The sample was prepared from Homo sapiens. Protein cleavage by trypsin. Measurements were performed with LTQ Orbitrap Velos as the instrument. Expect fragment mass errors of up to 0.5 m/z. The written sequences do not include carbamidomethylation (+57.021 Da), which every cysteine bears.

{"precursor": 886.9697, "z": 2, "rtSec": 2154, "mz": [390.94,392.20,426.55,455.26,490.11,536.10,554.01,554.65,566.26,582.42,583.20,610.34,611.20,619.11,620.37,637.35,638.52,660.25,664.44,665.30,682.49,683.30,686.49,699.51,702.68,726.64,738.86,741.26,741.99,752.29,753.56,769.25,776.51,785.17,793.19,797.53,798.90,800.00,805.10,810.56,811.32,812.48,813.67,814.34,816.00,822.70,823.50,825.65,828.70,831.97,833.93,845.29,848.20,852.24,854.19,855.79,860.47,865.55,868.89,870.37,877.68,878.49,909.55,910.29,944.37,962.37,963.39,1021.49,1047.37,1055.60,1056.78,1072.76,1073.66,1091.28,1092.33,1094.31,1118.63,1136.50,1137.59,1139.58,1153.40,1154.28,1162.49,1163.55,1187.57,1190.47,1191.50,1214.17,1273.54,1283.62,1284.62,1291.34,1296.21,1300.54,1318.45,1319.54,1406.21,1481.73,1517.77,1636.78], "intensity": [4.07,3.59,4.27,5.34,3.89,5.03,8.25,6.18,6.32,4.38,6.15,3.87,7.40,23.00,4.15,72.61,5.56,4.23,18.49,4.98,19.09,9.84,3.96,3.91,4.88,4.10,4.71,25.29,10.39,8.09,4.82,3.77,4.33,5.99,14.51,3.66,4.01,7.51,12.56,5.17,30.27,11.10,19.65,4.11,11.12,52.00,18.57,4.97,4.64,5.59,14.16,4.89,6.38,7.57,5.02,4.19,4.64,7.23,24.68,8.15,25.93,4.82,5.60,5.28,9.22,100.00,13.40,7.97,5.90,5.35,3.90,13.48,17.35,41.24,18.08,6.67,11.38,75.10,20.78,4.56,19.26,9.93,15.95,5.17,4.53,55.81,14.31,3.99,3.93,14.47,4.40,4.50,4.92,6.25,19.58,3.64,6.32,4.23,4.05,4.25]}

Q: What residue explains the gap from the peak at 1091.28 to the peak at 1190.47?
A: Delta = 99.19; match: valine (V) (residue mass 99.07).

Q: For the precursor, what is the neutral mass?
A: Neutral mass = 2 × (m/z − 1.00728) = 1771.925 Da.

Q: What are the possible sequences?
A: KYYKVEPLDFGGTQK 99%

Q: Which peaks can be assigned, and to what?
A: b3 at 455.26; y5 at 490.11; b4-NH3 at 566.26; b4 at 583.20; y6-H2O at 619.11; y6 at 637.35; y6 isotope at 638.52; b5-H2O at 664.44; b5 at 682.49; b5 isotope at 683.30; y7 at 752.29; b6-H2O at 793.19; b6 at 811.32; b6 isotope at 812.48; y14++ at 822.70; p-H2O++ at 877.68; y9-H2O at 944.37; y9 at 962.37; y9 isotope at 963.39; b8 at 1021.49; y10 at 1091.28; y10 isotope at 1092.33; b9-H2O at 1118.63; b9 at 1136.50; b9 isotope at 1137.59; y11 at 1190.47; y11 isotope at 1191.50; b10 at 1283.62; b10 isotope at 1284.62; y12-H2O at 1300.54; y12 at 1318.45; y12 isotope at 1319.54

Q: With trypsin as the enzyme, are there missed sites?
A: 2 skipped, after K1 and K4.

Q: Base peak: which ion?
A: The peak at m/z 962.37 is assigned to y9, which represents the last 9 residues (PLDFGGTQK), charge 1+.